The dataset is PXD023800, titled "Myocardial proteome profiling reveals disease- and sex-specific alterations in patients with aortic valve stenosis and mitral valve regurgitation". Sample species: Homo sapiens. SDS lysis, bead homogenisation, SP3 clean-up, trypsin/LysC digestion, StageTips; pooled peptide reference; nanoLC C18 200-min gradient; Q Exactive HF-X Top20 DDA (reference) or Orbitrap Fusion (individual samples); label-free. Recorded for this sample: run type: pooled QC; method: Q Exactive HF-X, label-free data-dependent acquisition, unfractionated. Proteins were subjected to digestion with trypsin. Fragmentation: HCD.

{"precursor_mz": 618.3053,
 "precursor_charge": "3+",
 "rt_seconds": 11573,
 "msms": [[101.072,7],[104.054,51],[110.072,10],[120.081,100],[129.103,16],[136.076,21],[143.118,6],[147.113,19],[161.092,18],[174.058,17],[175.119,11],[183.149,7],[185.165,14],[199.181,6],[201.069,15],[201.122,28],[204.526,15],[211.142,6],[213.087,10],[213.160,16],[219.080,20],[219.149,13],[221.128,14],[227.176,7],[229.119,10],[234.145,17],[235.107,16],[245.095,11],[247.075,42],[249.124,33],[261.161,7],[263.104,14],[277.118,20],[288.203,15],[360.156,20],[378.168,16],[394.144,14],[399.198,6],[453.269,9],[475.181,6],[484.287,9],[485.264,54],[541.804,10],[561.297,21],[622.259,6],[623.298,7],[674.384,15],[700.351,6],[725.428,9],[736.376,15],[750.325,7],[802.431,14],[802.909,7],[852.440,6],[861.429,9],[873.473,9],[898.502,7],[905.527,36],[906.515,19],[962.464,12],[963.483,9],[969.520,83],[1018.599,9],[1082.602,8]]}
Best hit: MDFETFLPM(+15.99)LQHISK
P(correct): 90%
Could also be: MDFETFLP(+15.99)MLQHISK (10%)
Modifications: oxidation on M9; Elemental formula: C84H129N19O24S2; Precursor mass error: +2.2 ppm; Bonds covered: 9 of 14; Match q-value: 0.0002; Protein match: Myosin light chain 3 (MYL3, P08590); Residues: 109-123; Taxon: Homo sapiens; Peptide ends: one end was not made by the enzyme
Ion assignments (first sequence):
Imm-Q: 101.072
Imm-M: 104.054
Imm-H: 110.072
Imm-F: 120.081
y1-H2O: 129.103
y1: 147.113
LP-CO internal: 183.149
IS internal: 201.122
LP internal: 211.142
a2: 219.080
TF-CO internal: 221.128
y2: 234.145
DF-CO internal: 235.107
PM(+15.99) internal: 245.095
b2: 247.075
TF internal: 249.124
FL internal: 261.161
DF internal: 263.104
FE internal: 277.118
FET-H2O internal: 360.156
FET internal: 378.168
b3: 394.144
y4: 484.287
y8++: 485.264
y9++: 541.804
PM(+15.99)LQH internal: 623.298
y6: 725.428
PM(+15.99)LQHI internal: 736.376
y14++: 861.429
y8: 969.520
y9-CH4SO: 1018.599
y9: 1082.602